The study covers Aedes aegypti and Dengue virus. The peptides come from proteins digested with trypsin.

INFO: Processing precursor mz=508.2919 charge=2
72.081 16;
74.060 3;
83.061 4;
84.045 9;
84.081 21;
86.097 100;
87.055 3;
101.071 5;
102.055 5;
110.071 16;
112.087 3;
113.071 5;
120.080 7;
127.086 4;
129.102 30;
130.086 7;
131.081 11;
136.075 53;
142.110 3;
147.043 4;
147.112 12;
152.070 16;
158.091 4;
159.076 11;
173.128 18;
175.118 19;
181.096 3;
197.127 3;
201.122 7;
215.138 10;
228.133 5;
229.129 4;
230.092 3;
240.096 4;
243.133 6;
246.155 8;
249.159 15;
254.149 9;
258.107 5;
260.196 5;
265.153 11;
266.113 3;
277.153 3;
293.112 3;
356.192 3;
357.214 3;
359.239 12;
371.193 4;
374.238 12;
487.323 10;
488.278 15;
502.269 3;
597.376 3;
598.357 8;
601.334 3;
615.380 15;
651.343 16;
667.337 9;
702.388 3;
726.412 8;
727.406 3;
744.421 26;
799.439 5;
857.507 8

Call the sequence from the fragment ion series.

Precursor record: m/z 508.2919 | charge 2+ | neutral mass 1014.569 Da.

Here is the y series, read from the C-terminus and starting from water plus a proton (19.018):
y1 147.112: +128.094 = K
y2 260.196: +113.084 = L/I
y3 374.238: +114.042 = N
y4 487.323: +113.085 = L/I
y5 615.380: +128.057 = Q
y6 744.421: +129.041 = E
y7 857.507: +113.086 = L/I
Remainder from the last y ion to MH+: 158.07 = a gap consistent with A + S, or G + T

Partial sequence: {158.07}LEQLNLK. L = Leu or Ile.

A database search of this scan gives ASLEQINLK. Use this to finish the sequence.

- AS: calculated 158.069, observed 158.07
The peptide's calculated mass is 1014.571 Da.

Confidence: 0.99
Peak annotations: {"y1+": 147.112, "y2+": 260.196, "y3+": 374.238, "y4+": 487.323, "y5+": 615.380, "y6+": 744.421, "y7+": 857.507, "b2+": 159.076, "y1-H2O+": 129.102, "y1-NH3+": 130.086, "y3-NH3+": 357.214, "y5-NH3+": 598.357, "y6-H2O+": 726.412, "b3-H2O+": 254.149, "a2+": 131.081, "internal-QIN": 356.192, "internal-LEQ": 371.193, "imm E-H2O": 84.045, "imm K-NH3": 84.081, "imm L/I": 86.097, "imm N": 87.055, "imm Q": 101.071, "imm E": 102.055}